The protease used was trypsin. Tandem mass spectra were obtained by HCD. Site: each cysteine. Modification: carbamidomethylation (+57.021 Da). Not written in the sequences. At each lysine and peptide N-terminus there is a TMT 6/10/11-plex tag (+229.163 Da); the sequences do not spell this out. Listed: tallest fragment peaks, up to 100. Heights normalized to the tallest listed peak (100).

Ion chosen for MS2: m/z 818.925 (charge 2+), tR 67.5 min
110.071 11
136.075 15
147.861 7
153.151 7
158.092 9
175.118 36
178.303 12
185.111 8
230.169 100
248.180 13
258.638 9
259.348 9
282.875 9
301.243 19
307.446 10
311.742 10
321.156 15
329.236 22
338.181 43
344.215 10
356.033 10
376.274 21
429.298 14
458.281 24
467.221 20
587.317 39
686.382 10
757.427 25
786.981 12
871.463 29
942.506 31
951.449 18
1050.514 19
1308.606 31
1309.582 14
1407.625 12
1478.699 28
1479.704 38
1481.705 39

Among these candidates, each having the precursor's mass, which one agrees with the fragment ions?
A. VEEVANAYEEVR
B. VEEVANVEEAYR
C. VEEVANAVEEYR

The answer is C, VEEVANAVEEYR. A count of matched b and y ions gives 11 for A, 11 for B and 13 for C.

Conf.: 0.99
Annotation:
imm Y 136.075
y1-NH3+ 158.092
y1+ 175.118
whole tag 230.169
a1+ 301.243
y2-NH3+ 321.156
b1+ 329.236
y2+ 338.181
b2+ 458.281
y3+ 467.221
b3+ 587.317
b4+ 686.382
b5+ 757.427
b6+ 871.463
b7+ 942.506
y8+ 951.449
y9+ 1050.514
y11+ 1308.606